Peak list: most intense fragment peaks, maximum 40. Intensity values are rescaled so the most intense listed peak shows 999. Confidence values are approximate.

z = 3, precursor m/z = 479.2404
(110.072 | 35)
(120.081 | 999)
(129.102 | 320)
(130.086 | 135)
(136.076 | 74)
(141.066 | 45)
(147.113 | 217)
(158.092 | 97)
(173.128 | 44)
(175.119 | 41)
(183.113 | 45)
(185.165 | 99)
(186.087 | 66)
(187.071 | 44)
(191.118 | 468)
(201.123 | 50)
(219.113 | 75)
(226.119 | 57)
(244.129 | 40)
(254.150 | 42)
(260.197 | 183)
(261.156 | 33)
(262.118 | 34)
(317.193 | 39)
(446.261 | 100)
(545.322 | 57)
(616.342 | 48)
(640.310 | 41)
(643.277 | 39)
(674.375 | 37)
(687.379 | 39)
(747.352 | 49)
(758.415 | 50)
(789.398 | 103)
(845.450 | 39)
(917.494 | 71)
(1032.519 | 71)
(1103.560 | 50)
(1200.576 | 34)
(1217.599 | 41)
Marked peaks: 120.081 = imm. F, 129.102 = y1-H2O, 130.086 = y1-NH3, 147.113 = y1, 158.092 = NA-CO internal, 186.087 = NA internal, 187.071 = AD internal, 191.118 = a2, 219.113 = b2, 244.129 = DK internal, 260.197 = y2, 262.118 = FN internal, 446.261 = y4, 674.375 = y6, 789.398 = y7, 917.494 = y8, 1032.519 = y9, 1103.560 = y10, 1200.576 = y11-NH3, 1217.599 = y11
Best candidate: AFNADKDEVGELK
Probability correct: 0.99
Next best: -
Chemical formula: C62H98N16O23 | Monoisotopic mass: 1434.6991 Da | Share of listed intensity explained: 77% | Cleavages seen: 9 of 12 | Stretches of unproven order: A1-F2, E8-V9, G10-E11

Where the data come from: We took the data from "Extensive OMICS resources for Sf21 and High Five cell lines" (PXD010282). Species in the dataset: Spodoptera frugiperda and Trichoplusia ni. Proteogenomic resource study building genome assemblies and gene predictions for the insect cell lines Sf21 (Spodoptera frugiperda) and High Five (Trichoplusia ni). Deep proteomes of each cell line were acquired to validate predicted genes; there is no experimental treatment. Conditions of this sample: strain: Sf21; material: cells; extract: tryptic peptides, high pH reversed-phase prefractionated; method: MaxQuant Andromeda peak list, HCD FTMS. Cleavage enzyme: trypsin. Peaks come from MaxQuant's processed lists, in which most multiply charged fragments are given as 1+.